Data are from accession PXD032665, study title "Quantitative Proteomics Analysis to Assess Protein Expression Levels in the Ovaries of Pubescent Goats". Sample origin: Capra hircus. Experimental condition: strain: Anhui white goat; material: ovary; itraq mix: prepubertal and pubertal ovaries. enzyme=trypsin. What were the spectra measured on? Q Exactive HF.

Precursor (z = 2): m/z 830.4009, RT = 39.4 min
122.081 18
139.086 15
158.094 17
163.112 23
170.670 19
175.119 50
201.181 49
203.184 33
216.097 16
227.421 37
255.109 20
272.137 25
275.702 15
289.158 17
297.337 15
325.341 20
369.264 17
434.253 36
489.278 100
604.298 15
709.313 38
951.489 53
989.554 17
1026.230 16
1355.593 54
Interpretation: (itraq8)-EC(cam)DFSIDSINR
Assignment confidence: 0.99
PTMs: an iTRAQ 8-plex tag on the N-terminus and carbamidomethylation on C2
Molecular formula: C62[13C]7H110N19[15N]O25S
Monoisotopic mass: 1658.7877 Da
Precursor error: -0.3 ppm
Intensity explained: 48%
Measured neutral mass: 1658.787 Da
Order not fixed by the main ion series: C2-D3, F4-I6, S8-I9
What each peak is: 158.094 is y1-NH3+, 175.119 is y1+, 272.137 is y2-NH3+, 289.158 is y2+, 434.253 is b1+, 489.278 is y4+, 604.298 is y5+, 709.313 is b3+, 951.489 is y8+